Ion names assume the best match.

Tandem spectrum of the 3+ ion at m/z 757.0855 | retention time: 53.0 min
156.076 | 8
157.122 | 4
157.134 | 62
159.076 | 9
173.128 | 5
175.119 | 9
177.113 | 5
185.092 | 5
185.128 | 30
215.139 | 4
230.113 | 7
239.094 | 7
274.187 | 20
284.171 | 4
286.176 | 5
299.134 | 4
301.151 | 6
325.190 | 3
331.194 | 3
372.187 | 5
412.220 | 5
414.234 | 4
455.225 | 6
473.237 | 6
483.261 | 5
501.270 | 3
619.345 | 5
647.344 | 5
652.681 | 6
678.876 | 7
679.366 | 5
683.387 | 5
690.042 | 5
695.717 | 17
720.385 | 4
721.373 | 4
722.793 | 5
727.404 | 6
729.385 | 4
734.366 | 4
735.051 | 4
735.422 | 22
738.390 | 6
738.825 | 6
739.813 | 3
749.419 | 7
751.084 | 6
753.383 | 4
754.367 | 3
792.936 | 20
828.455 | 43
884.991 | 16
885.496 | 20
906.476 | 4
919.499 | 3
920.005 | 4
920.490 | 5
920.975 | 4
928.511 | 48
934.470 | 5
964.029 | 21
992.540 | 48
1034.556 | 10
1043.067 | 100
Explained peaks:
  175.119 y1 +R
  274.187 y2 +V
  678.876 y11^2+
  735.422 y12^2+ +I
  792.936 y13^2+ +D
  828.455 y14^2+ +A
  884.991 y15^2+ +L
  928.511 y16^2+ +S
  964.029 y17^2+ +A
  992.540 y18^2+ +G
  1043.067 y19^2+ +T
  695.717 y19^3+
  185.128 b2 +AI
  286.176 b3 +T
  414.234 b5 +GA
  501.270 b6 +S
  885.496 b17^2+
  919.499 y16-18^2+
  920.005 y16-17^2+
  1034.556 y19-17^2+
  325.190 b4-18
  483.261 b6-18
  157.134 a2
  751.084 p-18^3+
  159.076 internal TG
  215.139 internal IT
  230.113 internal TGA
First choice: AITGASLADIMAKRNQKPEVR
Reliability: 99%
Other possibilities: nothing close
PTMs: none; Formula: C96H169N31O30S; Calculated monoisotopic mass: 2268.2372 Da; Mass error: -1.1 ppm; Share of listed intensity explained: 75%; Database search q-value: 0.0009; From protein: Large ribosomal subunit protein eL24 (RPL24, P83731); Location: 81-101; Taxon: Homo sapiens; Neutral mass: 2268.235 Da

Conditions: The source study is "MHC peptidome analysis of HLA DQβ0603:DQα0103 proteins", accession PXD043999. Organism of origin: Homo sapiens. Conditions of this sample: material: EBV-transformed B cell line, HLA-DQ peptidome. No enzymatic digestion preceded the measurement of these peptides. Acquired on Q Exactive with HCD.